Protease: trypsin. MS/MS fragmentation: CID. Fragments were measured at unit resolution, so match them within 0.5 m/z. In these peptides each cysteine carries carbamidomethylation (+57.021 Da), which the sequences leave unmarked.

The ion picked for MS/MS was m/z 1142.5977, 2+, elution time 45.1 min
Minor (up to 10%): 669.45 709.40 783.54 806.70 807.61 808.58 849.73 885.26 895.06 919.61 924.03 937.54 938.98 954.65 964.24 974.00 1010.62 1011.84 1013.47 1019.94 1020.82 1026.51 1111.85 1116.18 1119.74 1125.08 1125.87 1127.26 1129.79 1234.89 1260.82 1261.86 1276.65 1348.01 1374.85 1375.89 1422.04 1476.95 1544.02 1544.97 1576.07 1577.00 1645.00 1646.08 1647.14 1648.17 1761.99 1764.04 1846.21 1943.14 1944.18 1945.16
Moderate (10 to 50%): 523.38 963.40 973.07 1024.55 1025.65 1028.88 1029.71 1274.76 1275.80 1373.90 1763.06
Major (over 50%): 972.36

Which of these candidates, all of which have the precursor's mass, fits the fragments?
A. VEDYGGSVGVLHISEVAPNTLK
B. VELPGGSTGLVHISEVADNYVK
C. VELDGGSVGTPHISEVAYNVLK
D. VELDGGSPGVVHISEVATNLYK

Choice B (VELPGGSTGLVHISEVADNYVK). The b and y ions that match come to 5 for A, 22 for B, 6 for C and 15 for D.

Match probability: 99%
Assignments: {"523.38": "y4", "709.40": "y6 +AD", "808.58": "y7 +V", "937.54": "y8 +E", "1024.55": "y9 +S", "1274.76": "y11 +HI", "1373.90": "y12 +V", "1544.02": "y14 +GL", "1645.00": "y15 +T", "895.06": "y17++ +GS", "1943.14": "y19 +PG", "972.36": "y19++", "1028.88": "y20++ +L", "1010.62": "b11", "1260.82": "b13 +HI", "1476.95": "b15 +SE", "1576.07": "b16 +V", "1761.99": "b18 +AD", "919.61": "y8-H2O", "963.40": "y19-H2O++", "1129.79": "b12-H2O", "1025.65": "y9 iso1", "1261.86": "b13 iso1", "1275.80": "y11 iso1", "1374.85": "y12 iso1", "1544.97": "y14 iso1", "1577.00": "b16 iso1", "1646.08": "y15 iso1", "1763.06": "b18 iso1", "1944.18": "y19 iso1"}